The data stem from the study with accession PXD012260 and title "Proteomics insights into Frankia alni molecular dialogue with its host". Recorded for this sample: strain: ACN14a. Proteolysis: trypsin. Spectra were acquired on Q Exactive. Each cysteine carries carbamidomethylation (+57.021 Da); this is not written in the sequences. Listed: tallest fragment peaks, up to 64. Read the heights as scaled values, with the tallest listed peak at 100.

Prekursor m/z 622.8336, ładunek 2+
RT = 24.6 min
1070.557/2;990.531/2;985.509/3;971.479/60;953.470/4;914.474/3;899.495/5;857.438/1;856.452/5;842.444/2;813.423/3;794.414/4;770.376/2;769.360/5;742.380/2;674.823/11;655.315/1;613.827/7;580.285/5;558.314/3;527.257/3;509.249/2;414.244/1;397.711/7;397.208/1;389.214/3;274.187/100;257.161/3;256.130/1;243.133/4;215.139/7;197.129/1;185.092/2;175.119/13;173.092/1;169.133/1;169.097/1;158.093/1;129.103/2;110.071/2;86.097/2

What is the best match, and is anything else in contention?
ELATAVRDDVR, confident

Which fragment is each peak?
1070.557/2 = b10;990.531/2 = n/a;985.509/3 = y9-NH3;971.479/60 = b9;953.470/4 = b9-H2O;914.474/3 = y8-NH3;899.495/5 = n/a;857.438/1 = n/a;856.452/5 = b8;842.444/2 = n/a;813.423/3 = y7-NH3;794.414/4 = n/a;770.376/2 = n/a;769.360/5 = n/a;742.380/2 = y6-NH3;674.823/11 = n/a;655.315/1 = n/a;613.827/7 = parent-H2O(2+);580.285/5 = n/a;558.314/3 = y10(2+);527.257/3 = n/a;509.249/2 = n/a;414.244/1 = n/a;397.711/7 = n/a;397.208/1 = b4-H2O;389.214/3 = y3;274.187/100 = y2;257.161/3 = y2-NH3;256.130/1 = n/a;243.133/4 = b2;215.139/7 = a2;197.129/1 = n/a;185.092/2 = n/a;175.119/13 = y1;173.092/1 = int(AT);169.133/1 = n/a;169.097/1 = n/a;158.093/1 = y1-NH3;129.103/2 = n/a;110.071/2 = n/a;86.097/2 = imm. L/I

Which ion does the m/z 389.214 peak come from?
m/z 389.214, ion y3, the last 3 residues (DVR), charge 1+.